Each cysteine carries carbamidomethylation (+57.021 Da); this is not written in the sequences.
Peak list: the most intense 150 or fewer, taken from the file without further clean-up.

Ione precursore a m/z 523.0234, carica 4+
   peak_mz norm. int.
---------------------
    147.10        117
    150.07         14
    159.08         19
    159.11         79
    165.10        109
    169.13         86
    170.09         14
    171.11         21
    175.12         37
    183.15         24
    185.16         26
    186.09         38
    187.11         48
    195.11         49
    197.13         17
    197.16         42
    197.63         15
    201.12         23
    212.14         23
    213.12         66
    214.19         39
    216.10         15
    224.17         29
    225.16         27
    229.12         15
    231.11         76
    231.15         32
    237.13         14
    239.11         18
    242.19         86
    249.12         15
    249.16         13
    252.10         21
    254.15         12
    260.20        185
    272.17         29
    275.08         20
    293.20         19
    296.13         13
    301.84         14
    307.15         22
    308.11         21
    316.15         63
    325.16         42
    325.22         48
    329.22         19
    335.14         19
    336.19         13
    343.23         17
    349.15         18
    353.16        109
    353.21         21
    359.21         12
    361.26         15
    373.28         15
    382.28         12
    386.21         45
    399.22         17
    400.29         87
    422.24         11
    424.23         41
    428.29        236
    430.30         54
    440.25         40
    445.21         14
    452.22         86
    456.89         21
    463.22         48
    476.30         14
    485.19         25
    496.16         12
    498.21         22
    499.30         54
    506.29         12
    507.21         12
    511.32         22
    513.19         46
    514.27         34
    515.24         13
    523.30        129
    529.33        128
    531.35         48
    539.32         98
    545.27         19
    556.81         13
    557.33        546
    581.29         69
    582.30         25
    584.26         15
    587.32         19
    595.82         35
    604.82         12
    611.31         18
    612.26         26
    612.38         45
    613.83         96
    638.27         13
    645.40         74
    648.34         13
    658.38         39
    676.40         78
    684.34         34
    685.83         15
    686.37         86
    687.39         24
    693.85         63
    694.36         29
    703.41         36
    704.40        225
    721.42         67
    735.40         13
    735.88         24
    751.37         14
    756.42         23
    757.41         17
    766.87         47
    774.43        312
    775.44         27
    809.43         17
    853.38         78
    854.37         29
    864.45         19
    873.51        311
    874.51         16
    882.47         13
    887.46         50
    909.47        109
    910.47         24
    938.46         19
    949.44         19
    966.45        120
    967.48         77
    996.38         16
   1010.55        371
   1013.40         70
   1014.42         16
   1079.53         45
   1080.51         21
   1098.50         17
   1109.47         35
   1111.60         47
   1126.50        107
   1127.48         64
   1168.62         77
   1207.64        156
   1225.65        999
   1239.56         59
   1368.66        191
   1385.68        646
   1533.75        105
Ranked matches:
1. KISVEFCGGTHVENTGLIK | near certain, 99%
Chemical formula: C91H149N25O29S; Monoisotopic mass: 2088.0674 Da; Share of listed intensity explained: 61%; Bond coverage: 16 of 18; From protein: Alanine--tRNA ligase (ALA1, A0A8S8ZG11); Position in protein: 855-873; Taxon: Sordaria macrospora
Assigned peaks: 159.08 is internal-GT; 159.11 is internal-SV-28; 171.11 is internal-GL; 187.11 is internal-SV; 201.12 is internal-IS; 214.19 is a2; 216.10 is internal-NT; 224.17 is b2-18; 225.16 is b2-17; 229.12 is internal-VE; 237.13 is internal-HV; 239.11 is internal-TH; 242.19 is b2; 260.20 is y2; 275.08 is internal-CGG; 296.13 is internal-GTH; 308.11 is internal-FC; 316.15 is internal-SVE; 329.22 is b3; 353.16 is internal-GGTH; 373.28 is y3; 400.29 is a4; 428.29 is b4; 430.30 is y4; 452.22 is b8-18^2+; 463.22 is internal-SVEF; 529.33 is a5; 531.35 is y5; 539.32 is b5-18; 557.33 is b5; 604.82 is y12-17^2+; 645.40 is y6; 676.40 is a6; 684.34 is y13-18^2+; 704.40 is b6; 756.42 is y7-18; 757.41 is y7-17; 766.87 is y14^2+; 774.43 is y7; 775.44 is y7 isotope; 873.51 is y8; 874.51 is y8 isotope; 1010.55 is y9; 1111.60 is y10; 1168.62 is y11; 1207.64 is y12-18; 1225.65 is y12; 1368.66 is y13-17; 1385.68 is y13

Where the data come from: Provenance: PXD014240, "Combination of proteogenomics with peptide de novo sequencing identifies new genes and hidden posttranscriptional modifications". The sample is from Sordaria macrospora. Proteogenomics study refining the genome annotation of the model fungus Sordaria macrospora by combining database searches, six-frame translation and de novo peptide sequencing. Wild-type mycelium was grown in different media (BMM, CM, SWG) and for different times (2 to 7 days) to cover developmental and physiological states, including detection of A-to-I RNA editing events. Sample conditions: strain: R19027 (wild type); genotype: wild type; genome: PRJNA391581; material: mycelium; time: 7 days; medium: BMM liquid medium; method: trypsin digestion, pH 8. Protease used: trypsin.